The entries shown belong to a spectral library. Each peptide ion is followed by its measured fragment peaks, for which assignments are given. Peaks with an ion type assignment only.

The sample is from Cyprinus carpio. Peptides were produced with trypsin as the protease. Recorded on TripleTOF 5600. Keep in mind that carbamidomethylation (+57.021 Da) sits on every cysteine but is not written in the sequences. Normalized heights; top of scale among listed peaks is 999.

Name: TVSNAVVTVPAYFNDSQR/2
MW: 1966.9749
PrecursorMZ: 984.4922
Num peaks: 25
173.127 33 a2
201.122 25 b2
270.142 21 b3-18
273.119 70 int. SNA
372.190 67 int. VSNA
385.173 24 b4-17
390.211 97 y3
455.224 77 b5-18
456.207 42 b5-17
473.235 139 b5
554.296 94 b6-18
555.273 33 b6-17
572.294 55 b6
671.368 24 b7
754.411 45 b8-18
766.357 25 y6
853.462 25 b9-18
929.408 52 y7
1080.471 54 y9-17
1097.504 999 y9
1196.576 123 y10
1297.613 491 y11
1396.687 387 y12
1495.758 106 y13
1566.816 44 y14
Confidence in the match: 99%